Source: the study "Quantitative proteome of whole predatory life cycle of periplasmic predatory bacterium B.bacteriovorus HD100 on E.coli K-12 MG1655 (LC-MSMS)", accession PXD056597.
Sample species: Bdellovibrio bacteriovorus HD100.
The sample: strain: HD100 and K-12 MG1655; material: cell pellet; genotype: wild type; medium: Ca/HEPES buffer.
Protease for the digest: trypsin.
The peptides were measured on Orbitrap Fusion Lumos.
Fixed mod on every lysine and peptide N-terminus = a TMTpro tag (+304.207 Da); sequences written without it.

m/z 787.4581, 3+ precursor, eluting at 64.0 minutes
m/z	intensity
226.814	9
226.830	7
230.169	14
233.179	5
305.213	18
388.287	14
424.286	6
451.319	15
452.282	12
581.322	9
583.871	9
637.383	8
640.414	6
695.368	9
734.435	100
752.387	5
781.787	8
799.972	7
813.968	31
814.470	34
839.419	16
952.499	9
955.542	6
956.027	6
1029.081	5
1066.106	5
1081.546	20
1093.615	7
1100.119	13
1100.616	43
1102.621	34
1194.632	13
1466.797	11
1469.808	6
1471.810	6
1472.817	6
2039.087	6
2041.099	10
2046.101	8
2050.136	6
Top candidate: FENGSIEIKPGEK
Estimated confidence: secure
Modifications: only the fixed ones
Chemical formula: C88[13C]21H177N19[15N]6O31
Monoisotopic mass: 2359.3569 Da
Precursor mass error: -1.9 ppm
Share of listed intensity explained: 58%
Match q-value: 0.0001
Source protein: Pyruvate kinase (pykA, Q6MLB5)
Residues: 80-92
Neutral mass: 2359.352 Da
Order not shown by the fragments: G11-E12
Peak labels: 451.32 [y1] | 637.38 [y3] | 734.44 [y4] | 583.87 [y5^2] | 640.41 [y6^2] | 452.28 [b1] | 581.32 [b2] | 695.37 [b3] | 752.39 [b4] | 839.42 [b5] | 952.50 [b6] | 1081.55 [b7] | 1194.63 [b8] | 813.97 [b9^2] | 424.29 [a1] | 781.79 [prec-NH3^3] | 305.21 [cleaved tag] | 814.47 [b9^2+i]